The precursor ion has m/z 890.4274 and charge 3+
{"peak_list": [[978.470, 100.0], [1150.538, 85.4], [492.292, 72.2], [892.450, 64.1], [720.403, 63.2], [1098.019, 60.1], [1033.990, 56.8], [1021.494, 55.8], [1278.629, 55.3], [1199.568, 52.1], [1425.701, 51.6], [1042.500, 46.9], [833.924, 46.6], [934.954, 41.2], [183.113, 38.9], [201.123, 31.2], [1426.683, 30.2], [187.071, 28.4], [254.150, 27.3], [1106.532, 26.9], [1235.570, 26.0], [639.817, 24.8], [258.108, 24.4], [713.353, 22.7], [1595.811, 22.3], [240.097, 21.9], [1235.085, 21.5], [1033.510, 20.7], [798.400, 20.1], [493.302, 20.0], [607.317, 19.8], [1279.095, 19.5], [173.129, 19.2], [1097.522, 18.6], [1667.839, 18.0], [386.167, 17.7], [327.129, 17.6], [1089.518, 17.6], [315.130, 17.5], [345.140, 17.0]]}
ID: LSAGEQQSSDAGLFKEEGDLDFLGR
Posterior probability: 0.99
Next best: none in contention
PTMs: none
Molecular formula: C114H177N31O43
Intensity explained: 88%
Cleavages seen: 16 of 24
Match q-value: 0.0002
Organism: Rattus norvegicus
Assignments:
- y4, 492.292
- y5, 607.317
- y6, 720.403
- y8, 892.450
- y9, 1021.494
- y10, 1150.538
- y11, 1278.629
- y11^2, 639.817
- y12, 1425.701
- y12^2, 713.353
- y14, 1595.811
- y14^2, 798.400
- y15^2, 833.924
- y17^2, 934.954
- y18^2, 978.470
- y19^2, 1042.500
- y20^2, 1106.532
- y22^2, 1199.568
- y23^2, 1235.085
- b2, 201.123
- y19-17^2, 1033.990
- y20-18^2, 1097.522
- y20-17^2, 1098.019
- b2-18, 183.113
- b3-18, 254.150
- a2, 173.129
- internal GE, 187.071
- internal EQ-18, 240.097
- internal EQ, 258.108
- internal GEQ, 315.130
- internal SAGE, 345.140
- internal EQQ, 386.167

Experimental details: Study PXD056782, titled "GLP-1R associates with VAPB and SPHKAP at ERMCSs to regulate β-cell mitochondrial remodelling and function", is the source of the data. Sample organism: Rattus norvegicus. Experimental condition: material: beta cell line (insulinoma cells); extract: anti-FLAG co-immunoprecipitate, on-bead tryptic digest. Proteolysis was carried out with trypsin. How were the spectra acquired? On Q Exactive, using HCD.